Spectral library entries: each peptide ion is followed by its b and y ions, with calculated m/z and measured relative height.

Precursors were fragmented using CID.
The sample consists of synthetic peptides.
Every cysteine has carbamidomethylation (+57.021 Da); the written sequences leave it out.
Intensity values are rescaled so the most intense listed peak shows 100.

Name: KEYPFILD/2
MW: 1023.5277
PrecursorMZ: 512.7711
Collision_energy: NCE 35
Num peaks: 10
247.129 24 y2
360.213 3 y3
389.710 11 b6^2
421.208 16 b3
446.252 100 b7^2
604.334 16 y5
665.329 7 b5
767.397 3 y6
778.413 76 b6
891.497 21 b7

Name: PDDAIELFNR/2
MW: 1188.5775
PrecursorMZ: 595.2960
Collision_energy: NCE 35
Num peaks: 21
175.119 3 y1
213.087 9 b2
289.162 13 y2
328.114 30 b3
339.682 1 y5^2
399.151 34 b4
431.743 2 y7^2
436.230 27 y3
489.256 5 y8^2
512.235 31 b5
546.770 9 y9^2
549.314 41 y4
641.278 16 b6
678.357 100 y5
754.362 14 b7
791.441 43 y6
862.478 14 y7
901.430 6 b8
977.505 28 y8
1015.473 3 b9
1092.532 14 y9

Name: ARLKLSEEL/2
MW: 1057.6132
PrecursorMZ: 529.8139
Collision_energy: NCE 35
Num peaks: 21
228.146 11 b2
235.166 1 b4^2
261.145 7 y2
291.708 2 b5^2
335.224 5 b6^2
341.230 10 b3
359.703 4 y6^2
390.187 10 y3
399.745 18 b7^2
416.245 1 y7^2
464.267 100 b8^2
469.325 37 b4
477.219 6 y4
494.295 4 y8^2
582.409 47 b5
590.303 5 y5
669.441 17 b6
718.398 4 y6
798.483 52 b7
831.482 8 y7
927.526 7 b8

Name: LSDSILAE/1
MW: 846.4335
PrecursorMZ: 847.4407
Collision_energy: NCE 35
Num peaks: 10
316.150 6 b3
332.182 3 y3
403.182 6 b4
445.266 4 y4
516.266 44 b5
532.298 4 y5
629.350 60 b6
647.325 4 y6
700.388 100 b7
734.357 1 y7

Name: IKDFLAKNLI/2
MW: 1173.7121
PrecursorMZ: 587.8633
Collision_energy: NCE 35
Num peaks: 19
242.186 9 b2
245.186 3 y2
357.213 10 b3
359.229 2 y3
465.774 9 b8^2
487.324 15 y4
504.282 8 b4
522.316 100 b9^2
531.321 27 y9^2
558.361 21 y5
617.366 13 b5
671.445 11 y6
688.403 18 b6
816.498 10 b7
818.513 14 y7
930.541 8 b8
933.540 35 y8
1043.625 4 b9
1061.635 1 y9